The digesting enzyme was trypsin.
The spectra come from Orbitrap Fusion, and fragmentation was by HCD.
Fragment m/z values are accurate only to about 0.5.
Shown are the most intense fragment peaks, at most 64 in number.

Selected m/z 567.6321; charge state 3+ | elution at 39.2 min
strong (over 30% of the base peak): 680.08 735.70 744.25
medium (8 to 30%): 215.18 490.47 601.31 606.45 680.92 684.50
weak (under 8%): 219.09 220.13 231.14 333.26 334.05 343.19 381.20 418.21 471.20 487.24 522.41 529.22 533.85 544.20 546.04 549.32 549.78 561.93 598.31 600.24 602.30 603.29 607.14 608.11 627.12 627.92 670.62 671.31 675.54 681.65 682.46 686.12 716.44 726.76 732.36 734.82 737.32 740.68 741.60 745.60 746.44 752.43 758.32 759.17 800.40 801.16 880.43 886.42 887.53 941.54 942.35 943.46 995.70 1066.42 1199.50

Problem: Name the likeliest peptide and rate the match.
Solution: TLQFNRPQDGGAQLR
Match probability: 99%

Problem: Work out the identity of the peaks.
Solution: 215.18 [b_2], 490.47 [y_13-18^3 or b_4], 601.31 [y_6], 602.30 [y_6+i], 606.45 [y_11^2], 680.08 [y_12^2], 716.44 [y_7], 744.25 [y_13^2], 800.40 [y_14^2], 941.54 [y_9]

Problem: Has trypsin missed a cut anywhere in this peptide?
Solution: No, none.

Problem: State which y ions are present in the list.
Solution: y6, y7, y9, y11, y12, y13 and y14.